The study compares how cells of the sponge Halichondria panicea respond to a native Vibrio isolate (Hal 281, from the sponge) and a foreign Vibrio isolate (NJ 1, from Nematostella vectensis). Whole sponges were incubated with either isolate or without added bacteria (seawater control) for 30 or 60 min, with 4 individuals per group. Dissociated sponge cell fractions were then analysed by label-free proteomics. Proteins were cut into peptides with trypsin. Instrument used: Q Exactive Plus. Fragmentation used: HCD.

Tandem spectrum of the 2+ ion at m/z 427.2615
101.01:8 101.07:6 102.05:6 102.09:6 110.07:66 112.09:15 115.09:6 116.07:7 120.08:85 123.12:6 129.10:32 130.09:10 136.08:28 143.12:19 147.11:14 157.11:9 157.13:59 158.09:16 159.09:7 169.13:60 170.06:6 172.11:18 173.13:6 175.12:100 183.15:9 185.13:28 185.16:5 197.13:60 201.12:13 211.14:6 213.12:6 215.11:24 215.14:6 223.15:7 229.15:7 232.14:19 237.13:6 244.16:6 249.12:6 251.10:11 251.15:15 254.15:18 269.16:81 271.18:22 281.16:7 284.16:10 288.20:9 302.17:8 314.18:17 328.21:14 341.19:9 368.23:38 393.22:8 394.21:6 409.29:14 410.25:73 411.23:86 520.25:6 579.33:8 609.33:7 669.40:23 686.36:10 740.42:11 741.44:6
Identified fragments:
y2 +HL 269.16
y3 +V 368.23
y6 +STL 669.40
y7 +A 740.42
b2 +LA 185.13
y2-H2O 251.15
b3-H2O 254.15
a2 157.13
a3 244.16
internal-STL-H2O 284.16
internal-STL 302.17
imm. H 110.07
ID: LASTLVHL (95%)
Molecular formula: C39H68N10O11
Share of listed intensity explained: 28%
Neutral mass: 852.508 Da
Specificity: one end was not made by the enzyme